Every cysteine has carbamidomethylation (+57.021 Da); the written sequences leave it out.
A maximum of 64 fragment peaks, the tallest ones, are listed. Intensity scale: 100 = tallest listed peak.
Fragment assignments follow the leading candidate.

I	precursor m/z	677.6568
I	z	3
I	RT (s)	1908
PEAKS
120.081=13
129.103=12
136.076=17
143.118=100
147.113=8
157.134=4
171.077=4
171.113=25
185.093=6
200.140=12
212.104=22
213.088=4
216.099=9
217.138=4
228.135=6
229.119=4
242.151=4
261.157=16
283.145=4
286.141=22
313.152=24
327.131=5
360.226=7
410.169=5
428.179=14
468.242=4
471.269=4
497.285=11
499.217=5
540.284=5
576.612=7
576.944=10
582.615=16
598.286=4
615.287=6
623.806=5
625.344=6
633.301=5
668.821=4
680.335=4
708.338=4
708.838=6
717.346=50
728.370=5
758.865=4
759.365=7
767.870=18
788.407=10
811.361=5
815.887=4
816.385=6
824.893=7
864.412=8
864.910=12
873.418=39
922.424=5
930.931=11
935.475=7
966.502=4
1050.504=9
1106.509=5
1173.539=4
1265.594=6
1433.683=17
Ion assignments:
120.081 → immonium F
129.103 → y1-H2O
136.076 → immonium Y
143.118 → a2
147.113 → y1
171.113 → b2
185.093 → internal-DP-CO
212.104 → internal-PN
213.088 → internal-DP
216.099 → internal-NT
229.119 → internal-ID
261.157 → y2
286.141 → b3
313.152 → internal-PNT
327.131 → internal-DPN
360.226 → y3
428.179 → internal-DPNT
468.242 → y7++
497.285 → y4
499.217 → internal-PASQD
582.615 → y15+++
598.286 → b6
625.344 → y5
633.301 → y10++
668.821 → y11++
708.338 → y12-H2O++
708.838 → y12-NH3++
717.346 → y12++
758.865 → y13-H2O++
759.365 → y13-H2O++ iso1
767.870 → y13++
788.407 → y6
815.887 → y14-H2O++
816.385 → y14-NH3++
824.893 → y14++
864.412 → y15-H2O++
864.910 → y15-NH3++
873.418 → y15++
922.424 → y16-NH3++
930.931 → y16++
935.475 → y7
1050.504 → y8
1265.594 → y10
1433.683 → y12
Proposed peptide: GIDPNTPASQDFYQHVNK
Confidence in the match: 99%
Chemical formula: C89H131N25O30 | Monoisotopic mass: 2029.9494 Da | Precursor error: -0.4 ppm | Backbone bonds with an ion: 15 of 17 | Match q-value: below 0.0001 | Order not fixed by the main ion series: G1-I2, S9-Q10

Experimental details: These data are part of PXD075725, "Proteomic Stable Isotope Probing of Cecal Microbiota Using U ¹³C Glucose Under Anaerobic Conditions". Conditions of this sample: organism: mouse cecal microbiota; treatment: 100% U-13C glucose labelling; medium: deoxygenated M9 medium with 0.3 g/L sodium thioglycolate; setting: anaerobic incubation. Protein cleavage by trypsin. Run on Orbitrap Fusion Lumos, fragmented with HCD.